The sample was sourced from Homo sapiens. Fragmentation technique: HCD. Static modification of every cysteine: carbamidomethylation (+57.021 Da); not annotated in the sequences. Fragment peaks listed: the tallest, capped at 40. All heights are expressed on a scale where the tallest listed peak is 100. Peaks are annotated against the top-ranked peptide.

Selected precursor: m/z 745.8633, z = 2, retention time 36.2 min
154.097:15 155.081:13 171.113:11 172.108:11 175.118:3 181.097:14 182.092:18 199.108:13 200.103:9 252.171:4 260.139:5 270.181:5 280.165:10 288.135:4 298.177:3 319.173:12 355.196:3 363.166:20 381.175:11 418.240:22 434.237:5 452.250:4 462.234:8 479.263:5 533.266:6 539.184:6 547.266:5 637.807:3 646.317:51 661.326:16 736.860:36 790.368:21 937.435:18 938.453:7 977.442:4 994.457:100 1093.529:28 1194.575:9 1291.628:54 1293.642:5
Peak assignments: y1 +R = 175.118 | y3 +GS = 319.173 | y4 +V = 418.240 | y5 +D = 533.266 | y6 +Q = 661.326 | y7 +E = 790.368 | y8 +F = 937.435 | y9 +G = 994.457 | y10 +V = 1093.529 | y10++ = 547.266 | y11 +T = 1194.575 | y12 +P = 1291.628 | y12++ = 646.317 | b2 +QA = 200.103 | y12-NH3++ = 637.807 | b2-H2O = 182.092 | b4-NH3 = 381.175 | b5-H2O = 479.263 | a2 = 172.108 | precursor-H2O++ = 736.860 | internal PT-CO = 171.113 | internal PT-H2O = 181.097 | internal PT = 199.108 | internal PTV-H2O = 280.165 | internal PTV = 298.177 | internal PTVG = 355.196
Rank 1: QAPTVGFEQDVGSR - 99%
Mods: none
Chemical formula: C63H99N19O23
Precursor mass error: -2.7 ppm
Explained intensity: 82%
Organism: Homo sapiens
Measured neutral mass: 1489.712 Da
Order taken from the database: Q1-A2, G12-S13